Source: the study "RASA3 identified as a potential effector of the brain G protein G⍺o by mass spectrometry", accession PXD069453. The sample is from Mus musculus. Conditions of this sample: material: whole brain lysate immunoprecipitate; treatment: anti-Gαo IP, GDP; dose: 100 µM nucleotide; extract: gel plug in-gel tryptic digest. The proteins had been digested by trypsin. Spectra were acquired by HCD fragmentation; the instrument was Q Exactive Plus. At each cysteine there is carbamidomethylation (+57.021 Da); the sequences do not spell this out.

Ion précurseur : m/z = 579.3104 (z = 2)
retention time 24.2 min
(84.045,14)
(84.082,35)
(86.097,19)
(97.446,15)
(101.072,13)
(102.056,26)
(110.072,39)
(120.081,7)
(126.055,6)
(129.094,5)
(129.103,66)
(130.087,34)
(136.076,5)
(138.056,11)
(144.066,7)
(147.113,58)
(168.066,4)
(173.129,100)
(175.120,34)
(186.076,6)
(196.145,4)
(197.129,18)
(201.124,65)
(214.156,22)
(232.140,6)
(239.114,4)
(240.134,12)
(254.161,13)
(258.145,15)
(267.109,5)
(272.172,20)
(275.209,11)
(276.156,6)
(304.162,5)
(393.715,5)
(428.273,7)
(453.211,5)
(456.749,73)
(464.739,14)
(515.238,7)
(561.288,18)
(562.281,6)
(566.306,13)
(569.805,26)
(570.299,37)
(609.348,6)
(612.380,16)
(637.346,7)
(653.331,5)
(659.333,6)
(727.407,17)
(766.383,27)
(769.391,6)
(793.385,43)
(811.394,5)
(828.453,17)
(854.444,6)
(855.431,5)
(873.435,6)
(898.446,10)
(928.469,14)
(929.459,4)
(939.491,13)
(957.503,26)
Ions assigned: 84.05 = imm E-18; 84.08 = imm K-17; 86.10 = imm L/I; 102.06 = imm E; 110.07 = imm H; 129.10 = y1-18; 130.09 = y1-17; 147.11 = y1; 173.13 = a2; 201.12 = b2; 275.21 = y2; 453.21 = int N[Deamidated]THV; 570.30 = precursor-18^2; 612.38 = y5; 727.41 = y6; 828.45 = y7; 939.49 = y8-18; 957.50 = y8
Plausible peptides:
  SLETN[Deamidated]THVKK [0.99]
Modifications: deamidation on N5 | Theoretical neutral mass: 1156.6088 Da | Organism: Mus musculus | Order taken from the database: S1-L2, T6-V8